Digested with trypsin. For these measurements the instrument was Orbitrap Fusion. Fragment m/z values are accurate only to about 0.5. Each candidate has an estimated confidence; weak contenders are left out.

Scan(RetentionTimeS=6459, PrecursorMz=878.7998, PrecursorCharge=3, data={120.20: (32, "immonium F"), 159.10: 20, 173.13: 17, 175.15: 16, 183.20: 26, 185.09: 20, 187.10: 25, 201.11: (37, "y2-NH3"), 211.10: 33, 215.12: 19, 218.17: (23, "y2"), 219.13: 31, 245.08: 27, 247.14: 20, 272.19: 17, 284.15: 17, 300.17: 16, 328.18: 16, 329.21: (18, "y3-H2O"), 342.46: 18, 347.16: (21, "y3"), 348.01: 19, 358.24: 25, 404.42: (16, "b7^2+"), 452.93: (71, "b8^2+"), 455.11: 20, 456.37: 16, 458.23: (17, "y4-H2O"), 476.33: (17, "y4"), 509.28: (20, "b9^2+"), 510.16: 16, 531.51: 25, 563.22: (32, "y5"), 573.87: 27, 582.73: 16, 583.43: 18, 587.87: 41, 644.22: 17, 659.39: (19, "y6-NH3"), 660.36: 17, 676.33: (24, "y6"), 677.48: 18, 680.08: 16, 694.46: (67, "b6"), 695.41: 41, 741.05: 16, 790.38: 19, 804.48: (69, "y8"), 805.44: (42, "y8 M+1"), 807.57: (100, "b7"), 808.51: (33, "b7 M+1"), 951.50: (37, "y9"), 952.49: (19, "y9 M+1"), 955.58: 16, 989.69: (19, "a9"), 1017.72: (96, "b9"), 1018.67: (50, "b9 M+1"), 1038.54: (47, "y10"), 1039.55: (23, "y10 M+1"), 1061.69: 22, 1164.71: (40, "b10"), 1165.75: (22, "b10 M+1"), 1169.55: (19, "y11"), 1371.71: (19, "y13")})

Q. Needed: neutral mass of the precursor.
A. The value is 2633.378 Da, the product of (m/z − 1.00728) and 3.

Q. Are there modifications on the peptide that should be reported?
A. No reportable modification.

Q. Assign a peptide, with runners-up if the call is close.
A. RPLVLDIPLFVSDMSFGALSEEAK, almost certain, 99%

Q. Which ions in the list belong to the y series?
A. y2, y3, y4, y5, y6, y8, y9, y10, y11 and y13.

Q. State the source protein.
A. Ferredoxin-dependent glutamate synthase (MSMEG_5594, A0R3U1), residues 207 to 230.

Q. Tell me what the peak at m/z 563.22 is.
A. m/z 563.22 is labelled y5, which refers to the last 5 residues (SEEAK), charge 1+.

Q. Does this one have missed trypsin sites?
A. No.